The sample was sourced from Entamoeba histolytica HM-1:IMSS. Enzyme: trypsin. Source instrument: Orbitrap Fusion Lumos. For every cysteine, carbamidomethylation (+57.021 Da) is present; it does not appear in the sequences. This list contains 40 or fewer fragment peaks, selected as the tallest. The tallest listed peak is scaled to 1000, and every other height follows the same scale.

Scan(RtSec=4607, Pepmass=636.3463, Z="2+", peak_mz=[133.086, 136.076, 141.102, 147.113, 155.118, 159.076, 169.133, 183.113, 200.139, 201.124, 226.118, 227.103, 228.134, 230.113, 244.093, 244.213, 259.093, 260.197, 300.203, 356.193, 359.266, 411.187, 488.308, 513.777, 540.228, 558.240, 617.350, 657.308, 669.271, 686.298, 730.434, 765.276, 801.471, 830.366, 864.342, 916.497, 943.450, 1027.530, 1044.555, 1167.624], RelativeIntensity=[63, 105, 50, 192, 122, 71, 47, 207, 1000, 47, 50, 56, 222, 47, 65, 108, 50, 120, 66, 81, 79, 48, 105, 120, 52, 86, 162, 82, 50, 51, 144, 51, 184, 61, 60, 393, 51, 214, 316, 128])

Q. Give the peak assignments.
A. 147.113 (y(1)), 200.139 (a(2)), 228.134 (b(2)), 244.093 (internal-QD), 259.093 (internal-EE), 260.197 (y(2)), 356.193 (b(3)), 359.266 (y(3)), 488.308 (y(4)), 513.777 (y(9)-H2O^2), 617.350 (y(5)), 730.434 (y(6)), 801.471 (y(7)), 916.497 (y(8)), 1027.530 (y(9)-NH3), 1044.555 (y(9))

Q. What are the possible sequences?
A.
1) NLQDALEEVIK (secure)

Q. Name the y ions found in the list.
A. y1, y2, y3, y4, y5, y6, y7, y8 and y9.

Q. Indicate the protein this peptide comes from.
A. Uncharacterized protein (EHI_007010, C4M0H4), residues 441 to 451.